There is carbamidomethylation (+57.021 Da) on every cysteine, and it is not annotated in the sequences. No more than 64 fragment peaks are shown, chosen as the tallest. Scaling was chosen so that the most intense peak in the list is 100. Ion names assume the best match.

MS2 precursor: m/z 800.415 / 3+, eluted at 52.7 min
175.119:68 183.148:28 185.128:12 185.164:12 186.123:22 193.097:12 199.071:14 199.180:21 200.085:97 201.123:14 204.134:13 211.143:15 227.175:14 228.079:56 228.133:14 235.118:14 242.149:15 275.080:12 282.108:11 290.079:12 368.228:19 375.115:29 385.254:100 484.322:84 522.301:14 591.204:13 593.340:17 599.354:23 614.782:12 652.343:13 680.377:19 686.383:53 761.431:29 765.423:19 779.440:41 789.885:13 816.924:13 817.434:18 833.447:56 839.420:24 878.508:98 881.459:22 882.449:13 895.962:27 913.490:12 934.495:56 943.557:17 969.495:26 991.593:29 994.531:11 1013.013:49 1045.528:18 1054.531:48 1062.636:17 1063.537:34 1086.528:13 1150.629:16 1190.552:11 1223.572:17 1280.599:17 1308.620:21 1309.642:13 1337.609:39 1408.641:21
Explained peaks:
175.119  y1 +R
385.254  y3 +PI
484.322  y4 +V
599.354  y5 +D
686.383  y6 +S
833.447  y7 +F
934.495  y8 +T
1063.537  y9 +E
1223.572  y10 +C
1280.599  y11 +G
1337.609  y12 +G
1408.641  y13 +A
227.175  b2 +IL
522.301  b5 +TGH
593.340  b6 +A
680.377  b7 +S
779.440  b8 +V
878.508  b9 +V
991.593  b10 +I
1062.636  b11 +A
368.228  y3-NH3
1045.528  y9-H2O
761.431  b8-H2O
199.180  a2
183.148  PI-CO internal
185.128  IA internal
211.143  PI internal
242.149  IAG internal
275.080  GGC internal
290.079  CE internal
Best candidate: ILTGHASVVIAGGCETFSDVPIR (0.99)
Mods: only the fixed ones
Explained intensity: 58%
Cleavages seen: 18 of 22
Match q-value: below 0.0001
Organism: Phaeodactylum tricornutum
Stretches of unproven order: T3-H5, P21-I22

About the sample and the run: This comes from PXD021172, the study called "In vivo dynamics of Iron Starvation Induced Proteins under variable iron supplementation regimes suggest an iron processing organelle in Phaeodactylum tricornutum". Sample species: Phaeodactylum tricornutum. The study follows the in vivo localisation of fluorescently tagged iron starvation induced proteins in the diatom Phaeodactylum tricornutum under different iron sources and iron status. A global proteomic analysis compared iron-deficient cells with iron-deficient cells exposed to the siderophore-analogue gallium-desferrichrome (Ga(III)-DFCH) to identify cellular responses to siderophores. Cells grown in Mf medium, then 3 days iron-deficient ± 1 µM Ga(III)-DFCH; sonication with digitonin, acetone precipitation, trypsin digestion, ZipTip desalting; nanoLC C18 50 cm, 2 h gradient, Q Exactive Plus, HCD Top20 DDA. Experimental condition: material: cells. The protease used was trypsin. Acquisition instrument: Q Exactive Plus.